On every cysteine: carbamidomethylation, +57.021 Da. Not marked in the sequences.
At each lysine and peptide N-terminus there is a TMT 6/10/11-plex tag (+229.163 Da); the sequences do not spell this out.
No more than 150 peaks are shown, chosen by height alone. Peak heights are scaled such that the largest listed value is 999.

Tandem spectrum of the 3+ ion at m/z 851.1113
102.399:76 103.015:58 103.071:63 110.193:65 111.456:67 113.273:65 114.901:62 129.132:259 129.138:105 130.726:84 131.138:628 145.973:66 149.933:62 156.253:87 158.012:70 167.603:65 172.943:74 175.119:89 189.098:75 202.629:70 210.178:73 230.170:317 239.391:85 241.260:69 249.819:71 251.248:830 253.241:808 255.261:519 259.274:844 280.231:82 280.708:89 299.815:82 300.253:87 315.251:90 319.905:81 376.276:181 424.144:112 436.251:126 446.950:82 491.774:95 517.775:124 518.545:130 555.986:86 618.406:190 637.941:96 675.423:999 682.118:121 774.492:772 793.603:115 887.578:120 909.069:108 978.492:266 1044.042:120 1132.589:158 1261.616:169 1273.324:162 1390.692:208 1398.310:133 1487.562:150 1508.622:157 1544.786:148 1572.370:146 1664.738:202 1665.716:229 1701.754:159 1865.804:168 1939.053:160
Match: GKDEEDEECNIVGELK
Reliability: 0.99
Mods: only the fixed ones | Molecular formula: C99[13C]12H182N23[15N]3O39S | Error: +1.1 ppm | Backbone bonds with an ion: 6 of 15 | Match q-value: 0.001 | From protein: Myoferlin x1 isoform (AM593_07743, A0A3L5TUK5) | Protein's organism: Mytilus galloprovincialis | Measured neutral mass: 2550.312 Da
Peak assignments: y4 = 675.423 | y5 = 774.492 | reporter ion = 131.138 | intact tag = 230.170 | reporter ion = 129.132 | b10 = 1664.738 | y3 = 618.406 | y1 = 376.276 | b6 = 1132.589 | b4-17^2 = 436.251 | y6 = 887.578 | reporter ion = 129.138

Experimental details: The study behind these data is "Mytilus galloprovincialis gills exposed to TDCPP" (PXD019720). The origin of the sample is Mytilus galloprovincialis. Experimental condition: run type: fraction series; material: gills; mixed conditions: control, solvent control (acetone) and TDCPP 10 µg/L at 7 and 28 days; extract: high pH reversed-phase peptide fraction; fraction: fraction 2. Proteolysis: trypsin. Run on LTQ Orbitrap Elite.